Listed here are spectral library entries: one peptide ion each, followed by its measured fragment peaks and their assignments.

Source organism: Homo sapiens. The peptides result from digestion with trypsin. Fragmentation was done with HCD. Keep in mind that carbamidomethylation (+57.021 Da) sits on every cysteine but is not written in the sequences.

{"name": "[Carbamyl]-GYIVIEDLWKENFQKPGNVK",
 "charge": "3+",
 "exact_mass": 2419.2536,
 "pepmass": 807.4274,
 "peaks": [[120.080, 63, "immonium F"], [129.102, 185, "y1-H2O"], [136.075, 1000, "immonium Y"], [147.112, 62, "y1"], [159.091, 151, "immonium W"], [185.164, 166, "IV-CO internal"], [213.159, 118, "IV internal"], [233.164, 60], [236.102, 128, "a2"], [240.134, 56], [242.149, 50], [243.133, 63, "IE internal"], [245.075, 60, "ED internal"], [249.159, 72], [264.097, 839, "b2"], [269.123, 100, "PGN internal"], [298.154, 60], [315.180, 101, "WK internal"], [334.174, 50], [340.197, 92], [349.186, 216, "a3"], [358.160, 283, "IED internal"], [360.223, 40, "y3"], [368.191, 96, "PGNV internal"], [377.181, 731, "b3"], [417.245, 41, "y4"], [443.248, 50], [457.227, 145, "VIED internal"], [471.243, 58, "IEDL internal"], [476.248, 188, "b4"], [496.286, 103], [514.296, 803, "y5"], [570.310, 79], [642.391, 188, "y6"], [644.851, 111, "y11++"], [647.312, 67], [657.321, 50], [737.893, 110, "y12++"], [753.425, 47, "y7-NH3"], [770.447, 46, "y7"], [775.407, 78], [794.436, 92, "y13++"], [843.431, 41, "y14-NH3++"], [851.945, 119, "y14++"], [862.934, 42], [916.468, 198, "y15++"], [917.522, 83, "y8"], [961.484, 45], [964.493, 38, "y16-NH3++"], [973.008, 264, "y16++"], [1013.538, 60, "y17-H2O++"], [1022.543, 230, "y17++"], [1031.558, 145, "y9"], [1079.081, 53, "y18++"], [1142.594, 51, "y10-H2O"], [1143.570, 42, "y10-NH3"], [1160.601, 224, "y10"], [1271.672, 50, "y11-NH3"], [1288.697, 255, "y11"], [1431.715, 44], [1432.603, 48], [1457.739, 41, "y12-NH3"], [1474.779, 131, "y12"], [1475.760, 39]]}
Estimated probability: 0.99

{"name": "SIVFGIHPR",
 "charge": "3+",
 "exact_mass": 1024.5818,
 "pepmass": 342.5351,
 "peaks": [[100.076, 16], [101.071, 23], [102.055, 16], [103.055, 45], [104.053, 17], [110.072, 119, "immonium H"], [115.087, 40], [120.081, 1000, "immonium F"], [128.107, 37], [129.102, 59], [137.104, 14], [137.116, 41], [143.082, 117], [143.118, 21], [155.127, 53], [157.133, 19], [158.093, 16, "y1-NH3"], [169.097, 14], [169.134, 162], [173.092, 24], [173.128, 588, "a2"], [175.119, 17, "y1"], [183.113, 15, "b2-H2O"], [185.128, 76], [185.165, 104, "IV-CO internal"], [197.128, 111], [199.181, 43], [201.124, 117, "b2"], [205.119, 16, "y3++"], [213.086, 13], [213.159, 35, "IV internal"], [217.133, 12], [219.149, 123, "VF-CO internal"], [228.134, 20], [230.077, 73], [247.144, 43, "VF internal"], [258.145, 14], [272.172, 144, "y2"], [285.136, 17], [287.838, 12], [290.172, 60, "y5++"], [292.844, 20], [297.155, 12], [298.139, 55], [298.211, 286], [299.171, 19], [302.195, 47], [304.165, 22, "VFG internal"], [340.702, 19], [360.028, 20], [363.706, 96, "y6++"], [379.208, 17], [390.236, 17], [409.232, 103, "y3"], [438.762, 75], [485.346, 16], [550.285, 19], [562.311, 12, "y5-NH3"], [567.313, 37], [575.329, 14], [579.336, 263, "y5"], [680.398, 133], [726.404, 118, "y6"], [779.469, 74]]}
Estimated probability: 0.99

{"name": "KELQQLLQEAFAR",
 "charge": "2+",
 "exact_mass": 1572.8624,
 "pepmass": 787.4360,
 "peaks": [[101.072, 285, "immonium Q"], [104.053, 322], [110.072, 469], [111.774, 67], [115.087, 67], [120.081, 996, "immonium F"], [129.066, 65], [129.102, 1000], [130.065, 72], [130.087, 81], [136.076, 692], [141.103, 99], [147.113, 123], [155.081, 86], [158.093, 88, "y1-NH3"], [159.091, 75], [167.080, 69], [169.133, 81], [175.119, 648, "y1"], [178.053, 144], [183.150, 279], [185.092, 67], [185.164, 587], [197.128, 74], [210.026, 157], [211.145, 143], [213.159, 163], [215.138, 122], [220.098, 88], [226.120, 95], [227.175, 104], [235.143, 75], [240.133, 294, "b2-H2O"], [242.150, 85], [246.091, 901], [249.161, 103], [258.144, 100, "b2"], [277.119, 79], [284.124, 333], [380.819, 71], [392.293, 90], [449.201, 367], [471.290, 277], [593.307, 99, "y5"], [657.403, 88], [703.357, 75, "y6-H2O"], [712.408, 98], [721.361, 76, "y6"], [834.442, 126, "y7"], [947.532, 93, "y8"], [1075.573, 76, "y9"], [1076.595, 85], [1203.631, 88, "y10"], [1214.696, 131], [1215.680, 82], [1316.741, 78, "y11"]]}
Estimated probability: 0.99

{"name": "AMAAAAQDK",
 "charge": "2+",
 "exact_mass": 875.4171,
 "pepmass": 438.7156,
 "peaks": [[110.071, 93], [115.087, 99, "AA-CO internal"], [127.087, 1000], [129.103, 351, "y1-H2O"], [130.087, 81, "y1-NH3"], [143.082, 101, "AA internal"], [147.113, 188, "y1"], [175.090, 914, "a2"], [175.119, 327], [193.109, 87], [199.108, 145], [203.085, 385, "b2"], [214.119, 184, "AAA internal"], [226.155, 93], [227.103, 112], [229.101, 66], [244.093, 77, "QD internal"], [244.166, 104], [246.128, 266, "a3"], [262.140, 201, "y2"], [269.107, 221], [272.172, 79], [274.123, 221, "b3"], [285.156, 133, "AAAA internal"], [292.130, 73], [315.130, 78, "AQD internal"], [323.191, 69], [341.219, 73], [372.188, 112, "y3-H2O"], [373.172, 143, "y3-NH3"], [379.155, 208], [390.199, 155, "y3"], [393.214, 79], [397.166, 104], [410.288, 85], [461.236, 328, "y4"], [471.257, 79], [532.274, 410, "y5"], [533.250, 74], [582.247, 73], [603.310, 548, "y6"], [674.348, 732, "y7"], [805.375, 69], [844.453, 96]]}
Estimated probability: 0.99